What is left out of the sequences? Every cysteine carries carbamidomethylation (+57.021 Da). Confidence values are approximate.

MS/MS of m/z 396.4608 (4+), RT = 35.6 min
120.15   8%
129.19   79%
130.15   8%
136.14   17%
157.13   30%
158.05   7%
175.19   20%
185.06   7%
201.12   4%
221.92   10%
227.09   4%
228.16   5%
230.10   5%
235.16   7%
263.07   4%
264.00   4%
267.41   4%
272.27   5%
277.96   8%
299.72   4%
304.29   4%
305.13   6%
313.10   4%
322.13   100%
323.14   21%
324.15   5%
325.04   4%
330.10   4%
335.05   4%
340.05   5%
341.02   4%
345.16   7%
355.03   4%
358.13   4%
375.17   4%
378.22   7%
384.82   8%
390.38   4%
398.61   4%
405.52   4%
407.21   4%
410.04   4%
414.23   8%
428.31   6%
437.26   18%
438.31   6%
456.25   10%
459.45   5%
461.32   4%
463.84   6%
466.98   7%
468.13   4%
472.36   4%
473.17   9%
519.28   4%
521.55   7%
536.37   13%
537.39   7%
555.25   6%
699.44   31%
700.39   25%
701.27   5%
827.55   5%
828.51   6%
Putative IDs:
#1 AIKDNDVKYVDFR (0.99)
Modifications: none
Monoisotopic mass: 1581.8151 Da
Mass error: -0.6 ppm
Backbone bonds with an ion: 8 of 12
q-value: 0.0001
Taxon: Methylorubrum extorquens
Explained peaks: imm F 120.15, imm Y 136.14, y1 175.19, y2 322.13, y6^2+ 414.23, b4 428.31, y3 437.26, y3 isotope 438.31, y7^2+ 463.84, y4-NH3 519.28, y4 536.37, y5 699.44, y6 827.55

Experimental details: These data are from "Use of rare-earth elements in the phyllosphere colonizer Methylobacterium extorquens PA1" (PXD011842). The biological material was derived from Methylorubrum extorquens PA1. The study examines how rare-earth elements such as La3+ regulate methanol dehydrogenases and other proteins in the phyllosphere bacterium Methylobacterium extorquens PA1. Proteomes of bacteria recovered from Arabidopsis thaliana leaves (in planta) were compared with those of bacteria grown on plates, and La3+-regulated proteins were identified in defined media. Recorded for this sample: strain: PA1; material: bacterial cells; setting: in planta (Arabidopsis thaliana phyllosphere). The protease used was trypsin. The spectra come from Orbitrap Fusion, and fragmentation was by HCD. Fragments were measured at unit resolution, so match them within 0.5 m/z.